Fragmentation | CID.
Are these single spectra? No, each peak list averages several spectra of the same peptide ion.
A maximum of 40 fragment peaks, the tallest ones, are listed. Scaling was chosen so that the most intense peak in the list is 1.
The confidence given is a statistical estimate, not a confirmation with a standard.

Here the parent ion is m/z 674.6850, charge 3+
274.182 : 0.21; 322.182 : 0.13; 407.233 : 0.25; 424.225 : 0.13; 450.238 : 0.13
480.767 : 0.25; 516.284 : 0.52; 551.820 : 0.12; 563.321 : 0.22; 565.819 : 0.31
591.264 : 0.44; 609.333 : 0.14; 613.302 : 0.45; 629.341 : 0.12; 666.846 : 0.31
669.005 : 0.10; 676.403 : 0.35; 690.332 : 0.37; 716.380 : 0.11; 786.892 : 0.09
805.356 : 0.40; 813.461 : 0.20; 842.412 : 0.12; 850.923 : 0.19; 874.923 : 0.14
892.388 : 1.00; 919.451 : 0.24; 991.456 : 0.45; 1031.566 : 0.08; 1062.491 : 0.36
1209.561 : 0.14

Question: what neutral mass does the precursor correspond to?
Neutral mass = 3 × (m/z − 1.00728) = 2021.033 Da.

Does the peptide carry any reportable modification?
No reportable modification.

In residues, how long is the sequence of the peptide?
Peptide length = 18 residues.

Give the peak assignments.
y2 = 274.182 | y5 = 591.264 | y6 = 690.332 | y7 = 805.356 | y8 = 892.388 | y9 = 991.456 | y10 = 1062.491 | y11 = 1209.561 | y14^2 = 786.892 | y15^2 = 850.923 | y16^2 = 919.451 | y16^3 = 613.302 | b3 = 322.182 | b4 = 450.238 | b5 = 563.321 | b6 = 676.403 | b7 = 813.461 | b7^2 = 407.233 | b8^2 = 480.767 | b9 = 1031.566 | b9^2 = 516.284 | b10^2 = 565.819 | b11^2 = 609.333 | b12^2 = 666.846 | b13^2 = 716.380 | b16^2 = 874.923 | y15-NH3^2 = 842.412 | prec-NH3^3 = 669.005

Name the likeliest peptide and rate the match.
* AIHQLLHFAVSDVSDDVR 99%